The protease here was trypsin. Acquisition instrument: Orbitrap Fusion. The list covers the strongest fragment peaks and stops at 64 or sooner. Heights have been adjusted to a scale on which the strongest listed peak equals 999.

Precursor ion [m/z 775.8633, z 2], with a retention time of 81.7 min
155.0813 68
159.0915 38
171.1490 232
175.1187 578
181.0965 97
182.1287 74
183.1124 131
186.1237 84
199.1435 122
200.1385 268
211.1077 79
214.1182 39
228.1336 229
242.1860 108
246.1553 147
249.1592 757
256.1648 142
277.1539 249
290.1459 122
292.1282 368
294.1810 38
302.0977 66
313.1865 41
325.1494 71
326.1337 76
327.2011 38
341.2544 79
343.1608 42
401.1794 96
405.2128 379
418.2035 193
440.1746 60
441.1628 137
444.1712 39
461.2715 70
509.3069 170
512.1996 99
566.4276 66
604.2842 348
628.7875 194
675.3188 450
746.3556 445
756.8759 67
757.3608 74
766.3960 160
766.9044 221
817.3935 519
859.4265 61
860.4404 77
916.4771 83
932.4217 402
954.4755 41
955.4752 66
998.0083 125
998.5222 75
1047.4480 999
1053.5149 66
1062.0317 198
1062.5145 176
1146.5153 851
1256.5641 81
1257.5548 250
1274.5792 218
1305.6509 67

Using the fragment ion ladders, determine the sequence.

From precursor m/z 775.8633 and charge 2+, the neutral mass comes to 1549.712 Da.

Take water plus a proton (19.018) as the start and read the y series from the C-terminus:
y1 175.1187: +156.1009 = R
y2 290.1459: +115.0272 = D
y3 418.2035: +128.0576 = Q
y4 604.2842: +186.0807 = W
y5 675.3188: +71.0346 = A
y6 746.3556: +71.0368 = A
y7 817.3935: +71.0379 = A
y8 932.4217: +115.0282 = D
y9 1047.4480: +115.0263 = D
y10 1146.5153: +99.0673 = V
y11 1274.5792: +128.0639 = Q
MH+ minus the last y ion: 276.14 = a gap consistent with L/I + Y

From the N-terminus, the b series, with one proton (1.007) as its origin:
b2 277.1539: +276.1466 = a gap consistent with L/I + Y
b3 405.2128: +128.0589 = Q

Reading, N- to C-terminus: <gap 276.1466>QVDDAAAWQDR (unresolved stretches are given as masses).

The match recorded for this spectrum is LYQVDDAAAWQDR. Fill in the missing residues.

LY weighs 276.147, for the gap of 276.1466.
Peptide mass: 1549.716 Da (calculated).

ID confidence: 0.99
Assigned peaks: y(1) = 175.1187, y(2) = 290.1459, y(3) = 418.2035, y(4) = 604.2842, y(5) = 675.3188, y(6) = 746.3556, y(7) = 817.3935, y(8) = 932.4217, y(9) = 1047.4480, y(10) = 1146.5153, y(11) = 1274.5792, b(2) = 277.1539, b(3) = 405.2128, y(3)-NH3 = 401.1794, y(11)-H2O = 1256.5641, y(11)-NH3 = 1257.5548, y(11)-H2O++ = 628.7875, a(2) = 249.1592, int QV-CO = 200.1385, int AAA = 214.1182, int QV = 228.1336, int YQ = 292.1282, int DDA = 302.0977, int QVD = 343.1608, imm W = 159.0915